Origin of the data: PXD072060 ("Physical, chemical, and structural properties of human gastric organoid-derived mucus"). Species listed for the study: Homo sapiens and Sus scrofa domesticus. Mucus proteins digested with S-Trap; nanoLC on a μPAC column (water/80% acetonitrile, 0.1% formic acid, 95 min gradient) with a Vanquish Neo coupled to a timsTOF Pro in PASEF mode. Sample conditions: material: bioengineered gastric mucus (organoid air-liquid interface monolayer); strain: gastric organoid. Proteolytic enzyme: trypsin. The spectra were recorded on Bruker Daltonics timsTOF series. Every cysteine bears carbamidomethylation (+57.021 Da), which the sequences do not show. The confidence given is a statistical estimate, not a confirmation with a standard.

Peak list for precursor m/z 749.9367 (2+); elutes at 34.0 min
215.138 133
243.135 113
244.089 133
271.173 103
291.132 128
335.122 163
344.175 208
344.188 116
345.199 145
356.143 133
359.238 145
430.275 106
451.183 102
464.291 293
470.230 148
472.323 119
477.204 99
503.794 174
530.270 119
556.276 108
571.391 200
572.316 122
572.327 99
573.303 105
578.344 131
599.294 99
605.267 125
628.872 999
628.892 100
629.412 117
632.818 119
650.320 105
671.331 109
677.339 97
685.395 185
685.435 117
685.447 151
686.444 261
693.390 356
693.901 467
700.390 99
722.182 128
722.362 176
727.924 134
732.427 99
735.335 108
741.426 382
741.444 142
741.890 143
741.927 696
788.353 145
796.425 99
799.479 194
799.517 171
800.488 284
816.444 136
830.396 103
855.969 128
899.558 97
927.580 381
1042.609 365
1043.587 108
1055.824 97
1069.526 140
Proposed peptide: LETLDKNNVLAIR
Probability correct: 99%
Theoretical neutral mass: 1497.8515 Da
Bond coverage: 10 of 12
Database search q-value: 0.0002
From protein: Olfactomedin-4 (OLFM4, Q6UX06)
Residues: 201-213
Organism: Homo sapiens
Observed mass: 1497.859 Da
Assignments:
y11++	628.872
precursor-NH3++	741.426
y8	927.580
y9	1042.609
y12++	693.390
y8++	464.291
b3	344.175
y5	571.391
y7	799.479
y3	359.238
a2	215.138
y10++	578.344
y4	472.323
y6	685.435
b2	243.135
y2-NH3	271.173
b6	700.390
b7-H2O	796.425